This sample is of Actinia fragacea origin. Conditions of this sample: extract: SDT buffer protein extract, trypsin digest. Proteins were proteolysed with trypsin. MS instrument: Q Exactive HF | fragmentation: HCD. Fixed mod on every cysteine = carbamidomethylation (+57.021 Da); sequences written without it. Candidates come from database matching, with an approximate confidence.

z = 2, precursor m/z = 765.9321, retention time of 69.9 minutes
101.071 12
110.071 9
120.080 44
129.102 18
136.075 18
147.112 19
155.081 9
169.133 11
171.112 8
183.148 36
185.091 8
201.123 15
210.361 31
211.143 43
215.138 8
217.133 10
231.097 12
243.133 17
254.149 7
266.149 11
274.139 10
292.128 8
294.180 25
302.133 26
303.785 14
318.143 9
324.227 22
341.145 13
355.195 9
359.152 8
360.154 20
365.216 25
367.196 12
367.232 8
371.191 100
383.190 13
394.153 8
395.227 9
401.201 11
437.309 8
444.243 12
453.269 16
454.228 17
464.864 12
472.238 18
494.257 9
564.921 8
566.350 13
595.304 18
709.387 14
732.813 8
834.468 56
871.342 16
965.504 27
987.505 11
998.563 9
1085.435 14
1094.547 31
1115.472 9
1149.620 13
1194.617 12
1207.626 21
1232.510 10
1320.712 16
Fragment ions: 147.11 -> y1 | 367.20 -> y3 | 834.47 -> y8 | 965.50 -> y9 | 1094.55 -> y10 | 1207.63 -> y11 | 1320.71 -> y12 | 709.39 -> y13^2 | 211.14 -> b2 | 324.23 -> b3 | 437.31 -> b4 | 566.35 -> b5 | 129.10 -> y1-H2O | 183.15 -> a2 | 254.15 -> int PGV | 355.20 -> int PGVT | 453.27 -> int PLIE | 136.08 -> Y immonium
ID: IPLIEMPGVTIGYK (near certain, 99%)
Chemical formula: C72H119N15O19S; Theoretical neutral mass: 1529.8527 Da; Intensity explained: 35%; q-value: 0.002; Residues the ladder does not order: P7-I11, G12-Y13